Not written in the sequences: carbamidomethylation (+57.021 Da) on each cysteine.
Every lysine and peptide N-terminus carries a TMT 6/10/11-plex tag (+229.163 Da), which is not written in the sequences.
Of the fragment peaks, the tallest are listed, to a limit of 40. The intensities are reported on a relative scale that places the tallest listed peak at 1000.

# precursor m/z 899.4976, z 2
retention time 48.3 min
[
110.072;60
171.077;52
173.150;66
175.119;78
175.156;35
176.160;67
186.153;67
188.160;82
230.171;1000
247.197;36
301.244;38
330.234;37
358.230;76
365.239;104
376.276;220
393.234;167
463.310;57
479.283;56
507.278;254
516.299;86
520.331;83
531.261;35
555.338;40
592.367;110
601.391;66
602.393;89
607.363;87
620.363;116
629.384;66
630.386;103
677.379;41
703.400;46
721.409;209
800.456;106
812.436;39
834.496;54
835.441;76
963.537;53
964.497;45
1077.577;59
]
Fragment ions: y1 = 376.276, y2 = 463.310, y3 = 520.331, y4 = 607.363, y6 = 835.441, y7 = 964.497, b1 = 393.234, b2 = 507.278, b3 = 620.363, b4 = 721.409, b5 = 834.496, b6 = 963.537, b7 = 1077.577, b4-H2O = 703.400, a1 = 365.239, a2 = 479.283, a3 = 592.367, tag ion = 230.171
Candidates, best first:
#1 YNLTLENNSGSK | 0.99
Monoisotopic mass: 1796.9674 Da; Mass error: +7.4 ppm; Matched intensity: 67%; Bonds covered: 11 of 11; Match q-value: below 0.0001; Organism: Mus musculus; Measured neutral mass: 1796.981 Da; Residues whose order the peaks leave open: none

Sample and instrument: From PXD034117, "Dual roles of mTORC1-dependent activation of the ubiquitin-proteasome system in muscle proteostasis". Species: Mus musculus. Proteomics of mouse muscle with chronic mTORC1 stimulation through muscle-specific Tsc1 deletion, with or without PKB/Akt stimulation, compared with controls. The study tests how mTORC1 drives ubiquitin-proteasome system stimulation and muscle atrophy. The digesting enzyme was trypsin. Spectrometer: Q Exactive HF.